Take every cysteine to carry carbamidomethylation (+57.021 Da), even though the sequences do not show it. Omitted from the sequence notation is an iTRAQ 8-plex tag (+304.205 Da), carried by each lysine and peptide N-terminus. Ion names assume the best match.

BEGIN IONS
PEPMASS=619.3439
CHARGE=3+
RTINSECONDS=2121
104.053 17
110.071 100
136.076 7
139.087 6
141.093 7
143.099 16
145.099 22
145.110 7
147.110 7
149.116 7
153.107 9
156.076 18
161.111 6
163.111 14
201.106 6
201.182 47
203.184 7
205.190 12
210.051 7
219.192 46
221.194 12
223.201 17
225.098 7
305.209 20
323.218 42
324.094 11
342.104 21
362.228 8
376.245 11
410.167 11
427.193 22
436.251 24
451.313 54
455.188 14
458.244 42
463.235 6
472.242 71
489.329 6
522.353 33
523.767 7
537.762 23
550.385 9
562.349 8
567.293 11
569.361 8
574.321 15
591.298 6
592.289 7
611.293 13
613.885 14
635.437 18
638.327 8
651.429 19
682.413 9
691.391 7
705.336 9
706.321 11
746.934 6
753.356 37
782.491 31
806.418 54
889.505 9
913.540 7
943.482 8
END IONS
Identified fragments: [(451.313, "y1 +K"), (522.353, "y2 +A"), (635.437, "y3 +I"), (913.540, "y5 +MF"), (562.349, "b3 +TGV"), (691.391, "b4 +E"), (806.418, "b5 +D"), (943.482, "b6 +H"), (472.242, "b6++"), (537.762, "b7++ +M"), (611.293, "b8++ +F"), (463.235, "b6-H2O++"), (104.053, "imm M"), (110.071, "imm H"), (305.209, "tag ion")]
Leading candidate: TGVEDHMFIAK
How sure: 99%
Precursor error: -1.3 ppm; Share of listed intensity explained: 38%; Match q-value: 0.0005; Protein's organism: Penaeus vannamei; Precursor neutral mass: 1855.010 Da; Order not shown by the fragments: T1-V3

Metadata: Sample origin: Penaeus vannamei. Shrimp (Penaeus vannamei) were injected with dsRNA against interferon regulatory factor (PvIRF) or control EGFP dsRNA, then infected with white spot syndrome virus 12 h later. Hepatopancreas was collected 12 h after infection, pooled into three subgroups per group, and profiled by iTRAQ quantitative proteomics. Sample details: material: hepatopancreas; treatment: white spot syndrome virus infection; time: 12 h post infection. Protease for the digest: trypsin. MS/MS acquired on Q Exactive HF.